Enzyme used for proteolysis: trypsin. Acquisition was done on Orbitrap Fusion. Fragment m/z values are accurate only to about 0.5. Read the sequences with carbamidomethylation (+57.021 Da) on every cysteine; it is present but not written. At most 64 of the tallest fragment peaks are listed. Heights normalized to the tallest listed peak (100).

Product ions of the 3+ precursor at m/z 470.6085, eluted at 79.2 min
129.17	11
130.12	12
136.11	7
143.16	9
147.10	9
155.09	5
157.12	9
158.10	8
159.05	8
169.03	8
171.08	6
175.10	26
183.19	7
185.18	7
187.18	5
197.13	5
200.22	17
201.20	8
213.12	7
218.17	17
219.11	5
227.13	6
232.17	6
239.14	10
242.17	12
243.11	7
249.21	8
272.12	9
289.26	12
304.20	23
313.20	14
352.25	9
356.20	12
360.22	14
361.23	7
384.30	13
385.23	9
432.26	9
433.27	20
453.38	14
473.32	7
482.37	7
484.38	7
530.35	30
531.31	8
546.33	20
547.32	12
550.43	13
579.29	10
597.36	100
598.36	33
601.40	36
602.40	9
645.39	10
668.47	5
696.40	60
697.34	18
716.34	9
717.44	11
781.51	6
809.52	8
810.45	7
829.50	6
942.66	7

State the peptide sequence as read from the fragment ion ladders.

The neutral mass is 1408.804 Da for the 3+ precursor at m/z 470.6085.

The y series goes from the C-terminus, and its starting value is water plus a proton (19.018):
y1 147.10: +128.08 = K/Q
y2 218.17: +71.07 = A
y3 289.26: +71.09 = A
y4 360.22: +70.96 = A
y5 473.32: +113.10 = L/I
y6 530.35: +57.03 = G
y7 601.40: +71.05 = A
Subtract the last y ion from the whole peptide (MH+): 808.41 = an unassigned stretch

Starting from a proton (1.007), the b series reads from the N-terminus:
b2 272.12: +271.11 = possibly D + R (order not shown)
b4 482.37: +210.25 = possibly L/I + P (order not shown)
b5 597.36: +114.99 = D
b6 696.40: +99.04 = V
b7 809.52: +113.12 = L/I

These singly charged ions give only part of the sequence: <271.11><210.25>DVLAGLAAA(K/Q). L stands for leucine or isoleucine, which have the same mass.

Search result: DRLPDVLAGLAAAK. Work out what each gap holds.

271.11 Da is DR, whose residues add up to 271.128.
210.25 Da is LP, whose residues add up to 210.137.
The whole peptide comes to 1408.804 Da, against 1408.804 measured.

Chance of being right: 0.99
Matched peaks: b5+ 597.36; b6+ 696.40; y7+ 601.40; b5+ iso1 598.36; y6+ 530.35; b6+ iso1 697.34; y2-H2O+ 200.22; y2+ 218.17; y4+ 360.22; y1-NH3+ 130.12; y3+ 289.26; y1-H2O+ 129.17; b5-H2O+ 579.29; y7+ iso1 602.40; b2+ 272.12; y1+ 147.10; y6+ iso1 531.31; b7+ 809.52; b4+ 482.37; y5+ 473.32